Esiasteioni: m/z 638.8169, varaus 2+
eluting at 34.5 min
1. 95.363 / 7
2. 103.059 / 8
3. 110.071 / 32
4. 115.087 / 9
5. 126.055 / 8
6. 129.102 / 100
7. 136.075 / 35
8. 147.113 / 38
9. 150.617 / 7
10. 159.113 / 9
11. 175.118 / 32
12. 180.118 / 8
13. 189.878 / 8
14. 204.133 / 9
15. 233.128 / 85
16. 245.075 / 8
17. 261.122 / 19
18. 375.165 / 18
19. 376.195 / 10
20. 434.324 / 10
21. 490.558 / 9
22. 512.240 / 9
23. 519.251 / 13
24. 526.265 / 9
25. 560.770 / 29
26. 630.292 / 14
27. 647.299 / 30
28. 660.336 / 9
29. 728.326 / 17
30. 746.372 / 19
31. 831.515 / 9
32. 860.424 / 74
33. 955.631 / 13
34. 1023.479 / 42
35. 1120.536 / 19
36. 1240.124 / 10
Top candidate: GVPYNVQNNSGK (0.99)
Modified residues: none | Theoretical neutral mass: 1275.6208 Da | Error: -1.2 ppm | Matched intensity: 70% | Bonds covered: 8 of 11 | Precursor neutral mass: 1275.619 Da | Residues the ladder does not order: G1-V2, N8-S10
Fragment annotation:
1. 95.363 / 7 unknown
2. 103.059 / 8 unknown
3. 110.071 / 32 unknown
4. 115.087 / 9 unknown
5. 126.055 / 8 unknown
6. 129.102 / 100 a2
7. 136.075 / 35 imm(Y)
8. 147.113 / 38 y1
9. 150.617 / 7 unknown
10. 159.113 / 9 unknown
11. 175.118 / 32 unknown
12. 180.118 / 8 unknown
13. 189.878 / 8 unknown
14. 204.133 / 9 y2
15. 233.128 / 85 int. PY-CO
16. 245.075 / 8 unknown
17. 261.122 / 19 int. PY
18. 375.165 / 18 int. PYN
19. 376.195 / 10 unknown
20. 434.324 / 10 unknown
21. 490.558 / 9 unknown
22. 512.240 / 9 y9 2+
23. 519.251 / 13 y5
24. 526.265 / 9 unknown
25. 560.770 / 29 y10 2+
26. 630.292 / 14 y6-NH3
27. 647.299 / 30 y6
28. 660.336 / 9 unknown
29. 728.326 / 17 unknown
30. 746.372 / 19 y7
31. 831.515 / 9 unknown
32. 860.424 / 74 y8
33. 955.631 / 13 unknown
34. 1023.479 / 42 y9
35. 1120.536 / 19 y10
36. 1240.124 / 10 unknown

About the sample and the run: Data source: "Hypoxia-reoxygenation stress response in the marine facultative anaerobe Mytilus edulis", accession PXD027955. The sample is from Mytilus edulis. Protease for the digest: trypsin. Note that the instrument was Q Exactive.